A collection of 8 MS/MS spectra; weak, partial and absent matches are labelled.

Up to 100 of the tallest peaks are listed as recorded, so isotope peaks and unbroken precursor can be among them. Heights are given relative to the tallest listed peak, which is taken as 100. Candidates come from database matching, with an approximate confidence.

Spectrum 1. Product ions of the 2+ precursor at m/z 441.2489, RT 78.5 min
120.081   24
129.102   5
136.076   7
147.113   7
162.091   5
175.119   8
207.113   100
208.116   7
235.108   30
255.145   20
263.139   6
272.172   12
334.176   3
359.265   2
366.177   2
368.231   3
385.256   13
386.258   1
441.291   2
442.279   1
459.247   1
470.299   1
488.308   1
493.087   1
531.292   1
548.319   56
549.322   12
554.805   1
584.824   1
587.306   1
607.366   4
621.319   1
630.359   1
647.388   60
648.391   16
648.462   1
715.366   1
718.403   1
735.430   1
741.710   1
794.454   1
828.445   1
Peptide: SFVYLPR
Confidence: 99%
Not ruled out: none found
PTMs: none
Protein: Transcription factor A, mitochondrial (TFAM, Q00059)
Specificity: one end was not made by the enzyme
Order not fixed by the main ion series: none
Matched peaks:
  175.119 y(1)+
  272.172 y(2)+
  385.256 y(3)+
  548.319 y(4)+
  647.388 y(5)+
  794.454 y(6)+
  235.108 b(2)+
  334.176 b(3)+
  255.145 y(2)-NH3+
  368.231 y(3)-NH3+
  531.292 y(4)-NH3+
  630.359 y(5)-NH3+
  207.113 a(2)+
  263.139 internal VY
  120.081 imm. F
  136.076 imm. Y
  208.116 a(2)+ M+1
  386.258 y(3)+ M+1
  549.322 y(4)+ M+1
  648.391 y(5)+ M+1

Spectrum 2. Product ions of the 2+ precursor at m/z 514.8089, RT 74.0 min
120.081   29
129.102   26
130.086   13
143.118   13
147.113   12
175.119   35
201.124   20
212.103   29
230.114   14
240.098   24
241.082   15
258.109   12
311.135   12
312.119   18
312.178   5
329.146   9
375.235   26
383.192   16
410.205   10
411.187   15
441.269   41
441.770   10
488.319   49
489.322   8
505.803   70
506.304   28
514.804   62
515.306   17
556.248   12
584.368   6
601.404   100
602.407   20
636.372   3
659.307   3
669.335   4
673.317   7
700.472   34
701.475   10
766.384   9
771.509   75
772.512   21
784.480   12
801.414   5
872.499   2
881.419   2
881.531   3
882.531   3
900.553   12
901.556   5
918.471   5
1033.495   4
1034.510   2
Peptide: QEAVLLTVR
Confidence: 99%
Not ruled out: none found
PTMs: none
Protein: DNA topoisomerase 3-alpha (TOP3A, Q13472)
Specificity: one end was not made by the enzyme
Order not fixed by the main ion series: T7-V8
Matched peaks:
  175.119 y(1)+
  375.235 y(3)+
  488.319 y(4)+
  601.404 y(5)+
  700.472 y(6)+
  771.509 y(7)+
  900.553 y(8)+
  258.109 b(2)+
  329.146 b(3)+
  240.098 b(2)-H2O+
  241.082 b(2)-NH3+
  311.135 b(3)-H2O+
  312.119 b(3)-NH3+
  410.205 b(4)-H2O+
  411.187 b(4)-NH3+
  636.372 b(6)-H2O+
  230.114 a(2)+
  505.803 p-H2O++
  201.124 internal TV
  489.322 y(4)+ M+1
  506.304 p-H2O++ M+1
  602.407 y(5)+ M+1
  701.475 y(6)+ M+1
  772.512 y(7)+ M+1
  901.556 y(8)+ M+1

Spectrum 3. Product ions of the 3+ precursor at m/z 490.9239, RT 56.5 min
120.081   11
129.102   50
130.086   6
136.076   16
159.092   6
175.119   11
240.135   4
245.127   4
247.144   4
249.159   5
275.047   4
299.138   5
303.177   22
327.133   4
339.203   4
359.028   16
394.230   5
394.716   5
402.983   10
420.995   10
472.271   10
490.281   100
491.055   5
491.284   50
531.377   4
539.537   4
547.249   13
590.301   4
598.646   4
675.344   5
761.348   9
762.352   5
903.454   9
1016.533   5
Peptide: KYYLDLKEN[Deamidated]QR
Confidence: 99%
Not ruled out: none found
PTMs: deamidation on N9
Order not fixed by the main ion series: K1-Y2, E8-N9
Matched peaks:
  175.119 y(1)+
  303.177 y(2)+
  547.249 y(4)+
  675.344 y(5)+
  394.716 y(6)++
  903.454 y(7)+
  1016.533 y(8)+
  590.301 y(9)++
  136.076 imm. Y

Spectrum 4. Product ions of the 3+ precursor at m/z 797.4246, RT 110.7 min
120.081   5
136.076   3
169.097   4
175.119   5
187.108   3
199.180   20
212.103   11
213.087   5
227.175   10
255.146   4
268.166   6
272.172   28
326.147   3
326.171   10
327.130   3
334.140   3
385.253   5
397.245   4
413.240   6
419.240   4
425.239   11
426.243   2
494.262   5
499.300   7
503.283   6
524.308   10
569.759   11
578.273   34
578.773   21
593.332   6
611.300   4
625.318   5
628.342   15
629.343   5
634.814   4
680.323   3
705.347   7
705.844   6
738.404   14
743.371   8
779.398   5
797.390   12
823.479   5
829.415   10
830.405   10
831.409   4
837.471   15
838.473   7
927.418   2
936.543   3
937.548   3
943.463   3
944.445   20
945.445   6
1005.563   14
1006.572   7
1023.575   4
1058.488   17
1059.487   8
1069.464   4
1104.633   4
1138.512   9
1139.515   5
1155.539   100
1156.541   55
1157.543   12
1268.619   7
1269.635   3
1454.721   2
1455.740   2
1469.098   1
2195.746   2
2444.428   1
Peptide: LIGEPDLVVSVIPNNSN[Deamidated]ENIPR
Confidence: 98%
Not ruled out: none found
PTMs: deamidation on N17
Protein: RecQ-mediated genome instability protein 1 (RMI1, Q9H9A7)
Order not fixed by the main ion series: G3-E4, P5-D6
Matched peaks:
  175.119 y(1)+
  272.172 y(2)+
  385.253 y(3)+
  499.300 y(4)+
  628.342 y(5)+
  743.371 y(6)+
  830.405 y(7)+
  944.445 y(8)+
  1058.488 y(9)+
  1155.539 y(10)+
  578.273 y(10)++
  1268.619 y(11)+
  634.814 y(11)++
  1454.721 y(13)+
  227.175 b(2)+
  413.240 b(4)+
  625.318 b(6)+
  738.404 b(7)+
  837.471 b(8)+
  936.543 b(9)+
  1023.575 b(10)+
  255.146 y(2)-NH3+
  927.418 y(8)-NH3+
  1138.512 y(10)-NH3+
  569.759 y(10)-NH3++
  1005.563 b(10)-H2O+
  1104.633 b(11)-H2O+
  199.180 a(2)+
  169.097 internal VS-H2O
  187.108 internal VS
  212.103 internal PN
  213.087 internal PD
  326.147 internal PNN
  326.171 internal PDL
  397.245 internal SVIP
  425.239 internal PDLV
  524.308 internal PDLVV
  426.243 internal PDLV M+1
  578.773 y(10)++ M+1
  629.343 y(5)+ M+1
  831.409 y(7)+ M+1
  838.473 b(8)+ M+1
  945.445 y(8)+ M+1
  1006.572 b(10)-H2O+ M+1
  1059.487 y(9)+ M+1
  1139.515 y(10)-NH3+ M+1
  1156.541 y(10)+ M+1
  1157.543 y(10)+ M+2

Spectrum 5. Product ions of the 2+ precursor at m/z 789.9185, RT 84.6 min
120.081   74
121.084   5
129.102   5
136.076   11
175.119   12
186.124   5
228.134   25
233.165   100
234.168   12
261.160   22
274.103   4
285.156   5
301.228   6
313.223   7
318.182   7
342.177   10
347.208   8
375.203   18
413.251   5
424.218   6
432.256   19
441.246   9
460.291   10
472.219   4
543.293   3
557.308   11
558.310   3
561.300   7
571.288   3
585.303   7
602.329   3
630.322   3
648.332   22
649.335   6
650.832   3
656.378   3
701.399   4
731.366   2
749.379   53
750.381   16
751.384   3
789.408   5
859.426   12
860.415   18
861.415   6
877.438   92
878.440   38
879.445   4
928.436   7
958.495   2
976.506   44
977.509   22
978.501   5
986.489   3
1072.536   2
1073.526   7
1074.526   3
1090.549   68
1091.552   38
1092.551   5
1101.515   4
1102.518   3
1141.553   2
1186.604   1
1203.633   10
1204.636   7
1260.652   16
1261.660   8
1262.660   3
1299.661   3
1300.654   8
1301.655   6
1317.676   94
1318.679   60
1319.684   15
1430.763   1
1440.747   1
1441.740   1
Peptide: no reliable match

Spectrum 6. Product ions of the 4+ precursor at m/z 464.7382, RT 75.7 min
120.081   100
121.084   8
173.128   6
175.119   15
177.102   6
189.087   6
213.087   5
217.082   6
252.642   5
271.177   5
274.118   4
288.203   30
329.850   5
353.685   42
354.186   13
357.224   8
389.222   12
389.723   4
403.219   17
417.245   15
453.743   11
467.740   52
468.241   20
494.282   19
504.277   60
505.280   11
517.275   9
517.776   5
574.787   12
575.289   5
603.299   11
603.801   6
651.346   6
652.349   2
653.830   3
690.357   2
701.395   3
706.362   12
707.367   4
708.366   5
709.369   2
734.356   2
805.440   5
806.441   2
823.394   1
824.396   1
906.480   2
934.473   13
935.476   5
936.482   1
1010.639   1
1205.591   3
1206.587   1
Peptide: SIRHPDVEVDGFSELR
Confidence: 99%
Not ruled out: none found
PTMs: none
Protein: Poly [ADP-ribose] polymerase 1 (PARP1, P09874)
Specificity: one end was not made by the enzyme
Order not fixed by the main ion series: S1-R3, P5-D6
Matched peaks:
  175.119 y(1)+
  288.203 y(2)+
  417.245 y(3)+
  504.277 y(4)+
  252.642 y(4)++
  651.346 y(5)+
  708.366 y(6)+
  823.394 y(7)+
  357.224 b(3)+
  494.282 b(4)+
  706.362 b(6)+
  353.685 b(6)++
  403.219 b(7)++
  934.473 b(8)+
  467.740 b(8)++
  517.275 b(9)++
  574.787 b(10)++
  1205.591 b(11)+
  603.299 b(11)++
  271.177 y(2)-NH3+
  690.357 y(6)-H2O+
  173.128 a(2)+
  906.480 a(8)+
  189.087 internal SE-CO
  213.087 internal PD
  217.082 internal SE
  120.081 imm. F
  121.084 imm. F M+1
  354.186 b(6)++ M+1
  468.241 b(8)++ M+1
  505.280 y(4)+ M+1
  517.776 b(9)++ M+1
  575.289 b(10)++ M+1
  603.801 b(11)++ M+1
  652.349 y(5)+ M+1
  707.367 b(6)+ M+1
  709.369 y(6)+ M+1
  824.396 y(7)+ M+1
  935.476 b(8)+ M+1
  936.482 b(8)+ M+2
  1206.587 b(11)+ M+1

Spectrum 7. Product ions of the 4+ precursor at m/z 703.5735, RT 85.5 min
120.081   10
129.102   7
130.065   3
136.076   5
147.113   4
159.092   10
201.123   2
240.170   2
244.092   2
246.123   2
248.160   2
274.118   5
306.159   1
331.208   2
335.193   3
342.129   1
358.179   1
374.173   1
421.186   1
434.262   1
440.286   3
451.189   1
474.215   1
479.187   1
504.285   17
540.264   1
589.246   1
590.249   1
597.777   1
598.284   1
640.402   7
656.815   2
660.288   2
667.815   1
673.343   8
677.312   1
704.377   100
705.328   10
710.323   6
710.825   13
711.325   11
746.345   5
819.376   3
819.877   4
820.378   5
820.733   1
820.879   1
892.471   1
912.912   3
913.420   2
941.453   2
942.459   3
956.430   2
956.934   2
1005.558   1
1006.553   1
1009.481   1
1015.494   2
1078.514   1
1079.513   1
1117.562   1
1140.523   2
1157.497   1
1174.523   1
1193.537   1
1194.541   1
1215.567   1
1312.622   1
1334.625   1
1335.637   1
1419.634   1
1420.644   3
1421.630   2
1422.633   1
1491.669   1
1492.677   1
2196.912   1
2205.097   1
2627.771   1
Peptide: DKESEAQISWFAPEDHGYGTEVSTK
Confidence: 90%
Not ruled out: none found
PTMs: none
Protein: ATP-dependent DNA/RNA helicase DHX36 (DHX36, Q9H2U1)
Specificity: one end was not made by the enzyme
Order not fixed by the main ion series: D1-E5, Q7-W10, F11-A12, P13-E14, G17-E21
Matched peaks:
  147.113 y(1)+
  248.160 y(2)+
  335.193 y(3)+
  434.262 y(4)+
  941.453 y(9)+
  1078.514 y(10)+
  1193.537 y(11)+
  1419.634 y(13)+
  710.323 y(13)++
  819.376 y(15)++
  589.246 b(5)+
  660.288 b(6)+
  129.102 y(1)-H2O+
  342.129 internal PED
  421.186 internal SWF
  474.215 internal KESE
  479.187 internal PEDH
  120.081 imm. F
  136.076 imm. Y
  590.249 b(5)+ M+1
  819.877 y(15)++ M+1
  820.378 y(15)++ M+2
  820.879 y(15)++ M+3
  1079.513 y(10)+ M+1
  1194.541 y(11)+ M+1

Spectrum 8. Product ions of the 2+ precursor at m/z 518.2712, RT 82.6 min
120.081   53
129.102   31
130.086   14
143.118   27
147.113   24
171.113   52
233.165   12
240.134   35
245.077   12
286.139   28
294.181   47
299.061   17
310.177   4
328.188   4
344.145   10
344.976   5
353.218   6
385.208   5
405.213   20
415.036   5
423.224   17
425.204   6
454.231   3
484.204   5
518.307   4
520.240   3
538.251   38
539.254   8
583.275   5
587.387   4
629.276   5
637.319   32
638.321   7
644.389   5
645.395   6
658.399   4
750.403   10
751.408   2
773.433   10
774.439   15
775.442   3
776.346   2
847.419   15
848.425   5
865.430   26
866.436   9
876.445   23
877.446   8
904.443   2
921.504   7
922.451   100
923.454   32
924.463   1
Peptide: LGS[Formyl]LVDEFK
Confidence: 90%
Not ruled out: none found
PTMs: formylation on S3
Protein: X-ray repair cross-complementing protein 6 (XRCC6, P12956)
Order not fixed by the main ion series: none
Matched peaks:
  147.113 y(1)+
  294.181 y(2)+
  423.224 y(3)+
  538.251 y(4)+
  637.319 y(5)+
  750.403 y(6)+
  865.430 y(7)+
  922.451 y(8)+
  171.113 b(2)+
  286.139 b(3)+
  129.102 y(1)-H2O+
  130.086 y(1)-NH3+
  405.213 y(3)-H2O+
  520.240 y(4)-H2O+
  847.419 y(7)-H2O+
  904.443 y(8)-H2O+
  143.118 a(2)+
  245.077 internal DE
  310.177 internal S[Formyl]LV-H2O
  328.188 internal S[Formyl]LV
  344.145 internal VDE
  385.208 internal GS[Formyl]LV
  120.081 imm. F
  539.254 y(4)+ M+1
  638.321 y(5)+ M+1
  751.408 y(6)+ M+1
  848.425 y(7)-H2O+ M+1
  866.436 y(7)+ M+1
  923.454 y(8)+ M+1
  924.463 y(8)+ M+2

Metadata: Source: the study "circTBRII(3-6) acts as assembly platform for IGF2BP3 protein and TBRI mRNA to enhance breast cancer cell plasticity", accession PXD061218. The sample analysed here came from Homo sapiens. RNA pull-down with biotinylated probes and streptavidin beads from MDA-MB-231 lysate; on-bead trypsin digestion; nano C18 LC-MS/MS (120 min gradient) on Orbitrap Exploris 480, data-dependent top 20 HCD. Recorded for this sample: strain: MDA-MB-231; material: cell lysate; extract: RNA pull-down with biotinylated antisense probe, on-bead tryptic digest. Proteins were subjected to digestion with trypsin. Instrument used: Orbitrap Exploris 480. Fragmentation used: HCD.